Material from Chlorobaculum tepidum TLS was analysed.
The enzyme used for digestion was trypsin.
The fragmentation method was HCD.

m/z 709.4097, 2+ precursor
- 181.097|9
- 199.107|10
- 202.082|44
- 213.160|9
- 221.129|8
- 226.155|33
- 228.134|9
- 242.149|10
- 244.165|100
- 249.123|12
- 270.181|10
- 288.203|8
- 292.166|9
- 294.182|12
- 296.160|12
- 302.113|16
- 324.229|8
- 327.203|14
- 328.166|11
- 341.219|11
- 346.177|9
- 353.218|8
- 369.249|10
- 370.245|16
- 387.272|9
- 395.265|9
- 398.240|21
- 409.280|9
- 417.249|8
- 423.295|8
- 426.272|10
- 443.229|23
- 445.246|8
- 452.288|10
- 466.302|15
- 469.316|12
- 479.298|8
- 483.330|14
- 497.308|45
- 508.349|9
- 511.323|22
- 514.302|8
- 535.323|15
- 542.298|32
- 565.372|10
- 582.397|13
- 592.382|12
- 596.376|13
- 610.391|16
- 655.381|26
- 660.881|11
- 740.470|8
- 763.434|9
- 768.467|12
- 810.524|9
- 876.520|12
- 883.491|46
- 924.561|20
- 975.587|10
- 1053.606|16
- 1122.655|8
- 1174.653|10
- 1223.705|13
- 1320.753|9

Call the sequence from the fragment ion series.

Taking the precursor at m/z 709.4097 with its charge of 2+, we get a neutral mass of 1416.805 Da.

y series read C-terminus first; origin at water plus a proton (19.018):
y2 244.165: +225.147 = possibly K + P (order not shown)
y4 535.323: +291.158 = possibly K + Y (order not shown)
y6 763.434: +228.111 = possibly D + L/I, or E + V, or M + P (order not shown)
y7 876.520: +113.086 = L/I
y8 975.587: +99.067 = V
y9 1122.655: +147.068 = F
y10 1223.705: +101.050 = T
y11 1320.753: +97.048 = P
Subtracting the last y ion from MH+: 97.06 = P

b-ion ladder, read starting at the N-terminus, from a single proton (1.007):
b 296.160: +295.153 = an unresolved gap
b 443.229: +147.069 = F
b 542.298: +99.069 = V
b 655.381: +113.083 = L/I
b 768.467: +113.086 = L/I
b 883.491: +115.024 = D
b 1174.653: +291.162 = possibly K + Y (order not shown)
The gap from the last b ion to the whole peptide (MH+, less water) is 225.15, which corresponds to possibly K + P (order not shown)

Putting the steps together: PPTFVLLD[291.162][225.147]. This is not a full sequence. L stands for leucine or isoleucine, which have the same mass.

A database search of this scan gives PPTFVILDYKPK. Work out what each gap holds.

YK weighs 291.158, for the gap of 291.162.
PK weighs 225.148, for the gap of 225.147.
The whole peptide comes to 1416.802 Da, against 1416.805 measured.

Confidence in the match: very strong
Ions assigned:
y2: 244.165
y4: 535.323
y6: 763.434
y7: 876.520
y8: 975.587
y9: 1122.655
y10: 1223.705
y11: 1320.753
y11++: 660.881
b3: 296.160
b4: 443.229
b5: 542.298
b6: 655.381
b7: 768.467
b8: 883.491
b10: 1174.653
y2-H2O: 226.155
a5: 514.302
a7: 740.470
int PTF-H2O: 328.166
int PTF: 346.177
int PTFV: 445.246